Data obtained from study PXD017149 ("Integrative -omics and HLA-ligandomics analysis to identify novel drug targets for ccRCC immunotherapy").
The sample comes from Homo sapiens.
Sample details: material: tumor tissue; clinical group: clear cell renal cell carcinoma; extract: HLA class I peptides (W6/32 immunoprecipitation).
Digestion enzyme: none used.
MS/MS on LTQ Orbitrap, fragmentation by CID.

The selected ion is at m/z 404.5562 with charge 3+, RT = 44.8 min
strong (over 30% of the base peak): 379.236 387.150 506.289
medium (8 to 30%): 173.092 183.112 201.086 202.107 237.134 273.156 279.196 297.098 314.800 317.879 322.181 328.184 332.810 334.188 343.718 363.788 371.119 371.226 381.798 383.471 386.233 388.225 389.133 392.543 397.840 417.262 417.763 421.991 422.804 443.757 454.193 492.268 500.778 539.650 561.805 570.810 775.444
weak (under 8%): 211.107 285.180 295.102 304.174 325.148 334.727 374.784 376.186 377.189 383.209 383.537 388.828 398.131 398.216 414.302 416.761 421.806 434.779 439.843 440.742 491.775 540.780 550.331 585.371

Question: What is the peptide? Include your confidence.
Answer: {"AEVHPAGRYVL": "99%"}

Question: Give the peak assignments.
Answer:
550.331 y4+
775.444 y7+
388.225 y7++
506.289 y9++
570.810 y10++
201.086 b2+
540.780 b10++
561.805 y10-H2O++
173.092 a2+
334.188 int. VHP
377.189 int. GRY